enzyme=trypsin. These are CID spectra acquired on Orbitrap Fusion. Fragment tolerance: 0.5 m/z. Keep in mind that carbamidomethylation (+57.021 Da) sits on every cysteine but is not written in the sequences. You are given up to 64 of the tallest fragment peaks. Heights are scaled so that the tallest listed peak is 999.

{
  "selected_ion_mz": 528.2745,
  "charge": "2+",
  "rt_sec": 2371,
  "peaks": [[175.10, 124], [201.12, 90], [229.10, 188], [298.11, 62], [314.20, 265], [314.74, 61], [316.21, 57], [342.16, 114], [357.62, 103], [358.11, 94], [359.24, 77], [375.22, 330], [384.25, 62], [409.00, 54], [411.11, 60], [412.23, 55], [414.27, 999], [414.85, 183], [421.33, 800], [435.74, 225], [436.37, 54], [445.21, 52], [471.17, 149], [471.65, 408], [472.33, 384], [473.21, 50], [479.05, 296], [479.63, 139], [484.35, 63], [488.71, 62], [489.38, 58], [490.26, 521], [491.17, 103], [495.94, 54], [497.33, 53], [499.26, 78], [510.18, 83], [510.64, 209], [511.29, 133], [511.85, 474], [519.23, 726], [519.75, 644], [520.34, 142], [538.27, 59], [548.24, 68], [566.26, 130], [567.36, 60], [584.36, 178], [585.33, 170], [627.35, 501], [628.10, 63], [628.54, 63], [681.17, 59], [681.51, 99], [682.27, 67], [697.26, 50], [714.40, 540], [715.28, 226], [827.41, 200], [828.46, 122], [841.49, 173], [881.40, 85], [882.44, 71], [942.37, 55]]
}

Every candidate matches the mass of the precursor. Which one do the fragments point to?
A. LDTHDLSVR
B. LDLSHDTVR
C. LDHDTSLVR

Candidate B.

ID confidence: 0.99
Assignments: 175.10 -> y(1); 201.12 -> a(2); 229.10 -> b(2); 314.20 -> a(3); 342.16 -> b(3); 357.62 -> y(6)^2; 375.22 -> y(3); 414.27 -> y(7)^2; 471.65 -> y(8)^2; 490.26 -> y(4); 491.17 -> y(4) isotope; 519.23 -> prec-H2O^2; 538.27 -> a(5); 548.24 -> b(5)-H2O; 566.26 -> b(5); 567.36 -> b(5) isotope; 627.35 -> y(5); 681.17 -> b(6); 697.26 -> y(6)-NH3; 714.40 -> y(6); 715.28 -> y(6) isotope; 827.41 -> y(7); 828.46 -> y(7) isotope; 881.40 -> b(8); 942.37 -> y(8)